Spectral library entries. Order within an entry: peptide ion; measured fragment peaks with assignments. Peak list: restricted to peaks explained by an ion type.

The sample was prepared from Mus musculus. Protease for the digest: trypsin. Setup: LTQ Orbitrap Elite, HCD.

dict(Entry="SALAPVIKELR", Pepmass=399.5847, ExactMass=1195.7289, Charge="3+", mz=[131.0815, 141.1022, 157.1336, 159.0764, 169.0973, 169.1335, 175.1190, 185.1283, 197.1284, 242.1868, 244.1656, 268.1660, 270.1918, 288.2032, 379.2497, 417.2459, 427.7767, 463.2952, 519.8380, 545.3400, 658.4244, 757.4924, 854.5439], height=[575, 55, 163, 215, 54, 229, 130, 116, 197, 47, 41, 49, 78, 162, 45, 68, 999, 297, 60, 190, 348, 140, 243], annotation=["a2", "int(AP-CO)", "int(AL-CO)", "b2", "int(AP)", "int(PV-CO)", "y1", "int(AL)", "int(PV)", "int(IK)", "a3", "int(APV)", "y2-H2O", "y2", "y6++", "y3", "y7++", "y8++", "y9++", "y4", "y5", "y6", "y7"])
Confidence in the match: high, 99%

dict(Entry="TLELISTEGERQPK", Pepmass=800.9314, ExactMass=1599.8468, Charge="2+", mz=[129.1021, 147.1124, 173.1285, 187.1438, 197.1284, 201.1230, 215.1387, 243.1334, 244.1659, 344.1816, 439.2588, 457.2645, 693.8612, 714.3887, 843.4280, 944.4828, 1031.5104, 1144.5912, 1257.6776, 1357.6874, 1386.7195], height=[541, 222, 157, 579, 137, 141, 690, 196, 297, 922, 85, 341, 250, 249, 145, 209, 999, 505, 127, 100, 151], annotation=["y1-H2O", "y1", "int(IS-CO)", "a2", "b2-H2O", "int(IS)", "b2", "int(LE)", "y2", "b3", "b4-H2O", "b4", "y12++", "y6", "y7", "b9", "y9", "y10", "y11", "b12", "y12"])
Confidence in the match: high, 99%